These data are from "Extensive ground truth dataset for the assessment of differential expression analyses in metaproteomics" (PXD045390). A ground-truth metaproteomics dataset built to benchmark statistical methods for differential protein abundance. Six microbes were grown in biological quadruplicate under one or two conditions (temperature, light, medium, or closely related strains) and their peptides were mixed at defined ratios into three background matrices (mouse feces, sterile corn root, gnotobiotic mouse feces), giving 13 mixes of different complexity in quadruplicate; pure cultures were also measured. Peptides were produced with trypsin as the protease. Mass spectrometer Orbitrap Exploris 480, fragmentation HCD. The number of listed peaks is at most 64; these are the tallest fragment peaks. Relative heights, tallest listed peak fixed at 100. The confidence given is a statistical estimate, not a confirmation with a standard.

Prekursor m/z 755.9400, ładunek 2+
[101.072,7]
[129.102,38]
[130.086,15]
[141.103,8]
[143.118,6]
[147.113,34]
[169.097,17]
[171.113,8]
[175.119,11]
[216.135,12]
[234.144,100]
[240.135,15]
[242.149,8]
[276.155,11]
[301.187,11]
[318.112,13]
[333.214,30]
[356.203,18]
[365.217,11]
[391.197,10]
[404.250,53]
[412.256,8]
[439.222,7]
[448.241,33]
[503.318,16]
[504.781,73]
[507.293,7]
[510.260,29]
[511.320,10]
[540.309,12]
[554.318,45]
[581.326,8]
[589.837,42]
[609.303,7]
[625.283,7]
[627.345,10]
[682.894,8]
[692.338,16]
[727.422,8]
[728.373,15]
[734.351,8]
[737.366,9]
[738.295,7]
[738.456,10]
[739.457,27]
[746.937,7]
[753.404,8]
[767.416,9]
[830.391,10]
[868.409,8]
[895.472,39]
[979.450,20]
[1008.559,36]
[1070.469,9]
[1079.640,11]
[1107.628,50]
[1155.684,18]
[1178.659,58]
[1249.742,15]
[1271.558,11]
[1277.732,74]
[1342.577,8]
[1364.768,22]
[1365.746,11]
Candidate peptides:
1. AAGRPAGSVQLVAVSK | 99%
Formula: C65H115N21O20 | Explained intensity: 71% | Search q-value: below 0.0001 | Residues whose order the peaks leave open: A1-R4, P5-V9
Labelled peaks: {"y2": 234.144, "b14": 1277.732, "b11^2": 504.781, "b13": 1178.659, "y4": 404.250, "b12": 1107.628, "b12^2": 554.318, "b13^2": 589.837, "b10": 895.472, "y1-H2O": 129.102, "b11": 1008.559, "y1": 147.113, "b10^2": 448.241, "y3": 333.214, "b15": 1364.768, "b4": 356.203, "y12": 1155.684, "PA internal": 169.097, "y5": 503.318, "a14": 1249.742, "y1-NH3": 130.086, "y2-H2O": 216.135, "b9": 767.416, "QLVA internal": 412.256, "PA-CO internal": 141.103, "b15^2": 682.894, "VA internal": 171.113, "QL internal": 242.149, "parent-H2O^2": 746.937, "Imm-Q": 101.072, "VA-CO internal": 143.118}